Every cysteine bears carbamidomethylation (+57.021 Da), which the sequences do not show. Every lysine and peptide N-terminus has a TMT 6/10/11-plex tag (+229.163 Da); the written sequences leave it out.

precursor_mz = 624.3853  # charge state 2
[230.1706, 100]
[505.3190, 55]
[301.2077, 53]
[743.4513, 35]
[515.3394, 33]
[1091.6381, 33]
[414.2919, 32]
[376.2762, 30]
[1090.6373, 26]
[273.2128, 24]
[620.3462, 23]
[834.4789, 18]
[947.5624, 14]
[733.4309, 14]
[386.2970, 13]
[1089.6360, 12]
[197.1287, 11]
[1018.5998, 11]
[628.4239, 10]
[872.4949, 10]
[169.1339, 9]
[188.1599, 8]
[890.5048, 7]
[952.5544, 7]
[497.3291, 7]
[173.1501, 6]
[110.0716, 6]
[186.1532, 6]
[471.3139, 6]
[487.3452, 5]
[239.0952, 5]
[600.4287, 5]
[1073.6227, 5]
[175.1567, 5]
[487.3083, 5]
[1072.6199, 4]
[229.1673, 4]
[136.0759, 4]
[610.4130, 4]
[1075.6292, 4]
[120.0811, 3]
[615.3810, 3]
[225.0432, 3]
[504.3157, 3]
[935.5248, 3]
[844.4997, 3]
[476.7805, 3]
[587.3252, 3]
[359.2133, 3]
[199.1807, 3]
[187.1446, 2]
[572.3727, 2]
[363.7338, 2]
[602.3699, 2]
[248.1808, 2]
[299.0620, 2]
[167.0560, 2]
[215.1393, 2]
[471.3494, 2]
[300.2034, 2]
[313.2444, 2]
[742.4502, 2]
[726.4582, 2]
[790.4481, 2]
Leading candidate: ALTLN[Deamidated]EK (tentative, 50%); alternatively LATLN[Deamidated]EK (speculative, 25%)
Annotation, assuming the first:
- 187.1446: internal-LT-CO
- 197.1287: internal-LT-H2O
- 215.1393: internal-LT
- 230.1706: tag ion
- 273.2128: a1
- 301.2077: b1
- 376.2762: y1
- 386.2970: a2
- 414.2919: b2
- 487.3083: y2-H2O
- 487.3452: a3
- 497.3291: b3-H2O
- 505.3190: y2
- 515.3394: b3
- 600.4287: a4
- 610.4130: b4-H2O
- 615.3810: prec-H2O++
- 620.3462: y3
- 628.4239: b4
- 733.4309: y4
- 743.4513: b5
- 834.4789: y5
- 844.4997: a6
- 872.4949: b6
- 947.5624: y6

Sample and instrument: Biological source: Mus musculus. Sample details: strain: C57BL/6J; material: pancreatic islets.